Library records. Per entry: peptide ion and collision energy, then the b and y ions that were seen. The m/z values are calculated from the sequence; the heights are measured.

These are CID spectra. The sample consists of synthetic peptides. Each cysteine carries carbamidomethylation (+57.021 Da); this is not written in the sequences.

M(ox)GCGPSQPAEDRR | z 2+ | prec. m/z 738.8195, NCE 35
331.220 100 (y2)
446.247 11 (y3)
636.791 22 (y11++)
651.764 11 (b12++)
1146.419 56 (b11)

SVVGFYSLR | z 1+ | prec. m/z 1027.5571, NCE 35
288.203 6 (y2)
343.198 23 (b4)
375.235 47 (y3)
490.266 55 (b5)
538.298 92 (y4)
653.329 34 (b6)
685.367 62 (y5)
740.361 32 (b7)
742.388 100 (y6)
841.457 85 (y7)
853.445 21 (b8)
940.525 28 (y8)

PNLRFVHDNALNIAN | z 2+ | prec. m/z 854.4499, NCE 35
431.225 1 (y4)
481.288 2 (b4)
547.281 1 (b9++)
582.799 5 (b10++)
628.357 2 (b5)
639.341 8 (b11++)
696.363 59 (b12++)
727.425 13 (b6)
729.389 4 (y7)
748.902 1 (y13++)
752.905 80 (b13++)
788.423 100 (b14++)
864.484 8 (b7)
979.511 12 (b8)
981.475 7 (y9)
1093.554 3 (b9)
1164.591 6 (b10)
1277.675 11 (b11)
1391.718 2 (b12)

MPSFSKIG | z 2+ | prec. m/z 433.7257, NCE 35
189.123 6 (y2)
229.101 21 (b2)
316.133 7 (b3)
317.218 3 (y3)
319.679 7 (y6++)
339.668 2 (b6++)
368.205 100 (y7++)
396.210 15 (b7++)
404.250 16 (y4)
463.201 2 (b4)
550.233 2 (b5)
551.319 12 (y5)
638.351 50 (y6)
678.328 15 (b6)
735.404 65 (y7)

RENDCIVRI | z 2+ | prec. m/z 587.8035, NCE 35
515.221 100 (b4)
522.256 23 (b8++)
660.386 90 (y5)
675.252 6 (b5)
788.336 13 (b6)
887.404 13 (b7)
889.456 6 (y7)
1018.499 3 (y8)

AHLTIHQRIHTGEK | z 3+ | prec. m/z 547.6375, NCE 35
209.103 16 (b2)
322.187 8 (b3)
434.225 3 (y4)
479.272 1 (b8++)
484.767 3 (y8++)
536.319 50 (b5)
553.297 2 (y9++)
571.283 1 (y5)
604.344 3 (b10++)
609.839 5 (y10++)
660.363 36 (y11++)
673.378 1 (b6)
683.379 4 (b12++)
684.367 2 (y6)
716.905 100 (y12++)
747.900 12 (b13++)

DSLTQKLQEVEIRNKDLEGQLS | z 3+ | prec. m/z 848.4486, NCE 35
316.150 4 (b3)
404.214 3 (y4)
417.198 10 (b4)
457.751 1 (b8++)
522.272 9 (b9++)
533.257 3 (y5)
545.257 6 (b5)
571.806 7 (b10++)
580.307 3 (y10++)
636.328 32 (b11++)
646.341 16 (y6)
673.352 4 (b6)
692.870 7 (b12++)
701.370 7 (y12++)
750.904 24 (y13++)
761.368 13 (y7)
770.920 62 (b13++)
786.436 18 (b7)
815.426 15 (y14++)
827.942 22 (b14++)
879.455 15 (y15++)
889.463 3 (y8)
891.989 40 (b15++)
914.494 12 (b8)
935.997 53 (y16++)
949.503 100 (b16++)
1000.045 53 (y17++)
1003.505 15 (y9)
1006.045 59 (b17++)
1043.537 25 (b9)
1064.074 21 (y18++)
1070.566 91 (b18++)
1099.077 37 (b19++)
1114.598 43 (y19++)
1142.605 9 (b10)
1159.607 3 (y10)
1163.106 44 (b20++)
1171.140 7 (y20++)
1219.648 3 (b21++)
1271.648 18 (b11)
1272.691 13 (y11)
1384.732 4 (b12)

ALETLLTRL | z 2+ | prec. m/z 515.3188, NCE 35
185.128 3 (b2)
288.203 6 (y2)
314.171 5 (b3)
389.251 12 (y3)
415.219 3 (b4)
423.258 4 (y7++)
449.771 100 (b8++)
479.800 10 (y8++)
502.335 24 (y4)
528.303 9 (b5)
615.419 3 (y5)
641.387 10 (b6)
716.466 6 (y6)
742.435 6 (b7)
845.509 6 (y7)
898.536 22 (b8)

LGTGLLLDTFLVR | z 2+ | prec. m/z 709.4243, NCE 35
272.160 3 (b3)
274.187 5 (y2)
329.182 3 (b4)
387.271 8 (y3)
442.266 12 (b5)
534.340 12 (y4)
555.350 13 (b6)
624.372 8 (y11++)
635.388 20 (y5)
652.882 3 (y12++)
668.434 9 (b7)
750.414 70 (y6)
783.461 9 (b8)
863.499 100 (y7)
884.509 4 (b9)
976.583 80 (y8)
1031.577 3 (b10)
1089.667 8 (y9)
1144.661 5 (b11)
1146.688 8 (y10)
1243.730 6 (b12)

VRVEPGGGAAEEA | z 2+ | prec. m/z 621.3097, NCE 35
219.098 2 (y2)
256.177 1 (b2)
348.140 3 (y3)
355.245 3 (b3)
412.225 2 (b9++)
419.177 3 (y4)
447.743 4 (b10++)
484.288 45 (b4)
490.214 2 (y5)
512.265 22 (b11++)
547.236 4 (y6)
571.775 2 (y12++)
576.786 100 (b12++)
581.341 4 (b5)
604.257 13 (y7)
638.362 3 (b6)
695.383 3 (b7)
752.405 2 (b8)
758.332 40 (y9)
823.442 12 (b9)
887.374 2 (y10)
894.479 16 (b10)
986.443 4 (y11)
1023.522 24 (b11)

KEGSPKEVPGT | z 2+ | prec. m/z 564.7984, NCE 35
258.145 3 (b2)
274.140 37 (y3)
315.166 3 (b3)
315.676 3 (y6++)
373.208 9 (y4)
378.698 15 (b7++)
402.198 5 (b4)
407.719 5 (y8++)
428.232 5 (b8++)
436.230 3 (y9++)
476.759 17 (b9++)
499.251 7 (b5)
500.751 19 (y10++)
502.251 3 (y5)
505.269 91 (b10++)
627.346 6 (b6)
630.346 1 (y6)
727.398 23 (y7)
756.389 7 (b7)
814.430 1 (y8)
855.457 100 (b8)
871.452 18 (y9)
1000.495 26 (y10)
1009.531 2 (b10)

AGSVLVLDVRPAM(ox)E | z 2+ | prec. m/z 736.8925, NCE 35
295.096 5 (y2)
315.166 1 (b4)
366.133 1 (y3)
428.250 7 (b5)
463.186 63 (y4)
523.271 1 (y9++)
527.319 13 (b6)
619.287 47 (y5)
640.403 14 (b7)
663.366 12 (b13++)
718.355 20 (y6)
755.430 9 (b8)
833.382 55 (y7)
854.498 19 (b9)
946.466 60 (y8)
1010.599 100 (b10)
1045.535 29 (y9)
1158.619 11 (y10)
1178.689 2 (b12)

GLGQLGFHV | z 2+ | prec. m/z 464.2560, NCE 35
171.113 29 (b2)
228.134 8 (b3)
255.145 37 (y2)
350.692 5 (y6++)
356.193 28 (b4)
379.203 36 (y7++)
402.214 17 (y3)
405.716 30 (b8++)
435.745 8 (y8++)
459.235 37 (y4)
469.277 4 (b5)
526.298 8 (b6)
572.319 70 (y5)
673.367 10 (b7)
700.378 8 (y6)
757.399 100 (y7)
810.426 7 (b8)

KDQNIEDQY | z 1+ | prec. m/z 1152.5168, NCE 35
372.188 1 (b3)
486.231 3 (b4)
554.209 3 (y4)
599.315 14 (b5)
667.293 2 (y5)
728.357 22 (b6)
781.336 2 (y6)
843.384 100 (b7)
909.395 7 (y7)
971.443 38 (b8)
1024.422 2 (y8)